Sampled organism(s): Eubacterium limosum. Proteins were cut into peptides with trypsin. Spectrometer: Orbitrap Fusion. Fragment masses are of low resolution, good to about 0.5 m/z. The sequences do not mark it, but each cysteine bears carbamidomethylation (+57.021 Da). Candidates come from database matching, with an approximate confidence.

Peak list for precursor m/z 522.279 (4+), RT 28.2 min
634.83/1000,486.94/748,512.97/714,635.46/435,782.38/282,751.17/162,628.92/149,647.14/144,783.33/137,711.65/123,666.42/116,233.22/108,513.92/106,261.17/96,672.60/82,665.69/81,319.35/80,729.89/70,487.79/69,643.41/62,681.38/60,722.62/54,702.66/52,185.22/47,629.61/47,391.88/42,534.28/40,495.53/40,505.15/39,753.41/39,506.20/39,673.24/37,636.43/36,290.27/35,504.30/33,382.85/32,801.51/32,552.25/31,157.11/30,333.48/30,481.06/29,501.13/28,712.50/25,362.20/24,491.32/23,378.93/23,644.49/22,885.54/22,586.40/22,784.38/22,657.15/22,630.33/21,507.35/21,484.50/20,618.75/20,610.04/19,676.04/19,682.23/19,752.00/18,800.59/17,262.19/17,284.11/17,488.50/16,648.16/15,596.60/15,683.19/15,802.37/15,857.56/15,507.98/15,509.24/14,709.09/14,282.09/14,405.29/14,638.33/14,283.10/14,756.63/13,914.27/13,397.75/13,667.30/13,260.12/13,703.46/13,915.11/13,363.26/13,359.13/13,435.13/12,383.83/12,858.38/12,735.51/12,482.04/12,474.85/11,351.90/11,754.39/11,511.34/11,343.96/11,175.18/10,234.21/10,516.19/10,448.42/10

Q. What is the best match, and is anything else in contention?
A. AIDHEVEGNHVEIGVNLLK (confidence 99%)

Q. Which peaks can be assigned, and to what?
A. 586.40 -> y5, 643.41 -> y6, 647.14 -> y12(2+), 711.65 -> y13(2+), 634.83 -> y17(3+), 672.60 -> y18(3+), 185.22 -> b2, 722.62 -> b13(2+), 751.17 -> b14(2+), 628.92 -> y17-H2O(3+), 665.69 -> b12(2+) or b6, 644.49 -> y6 M+1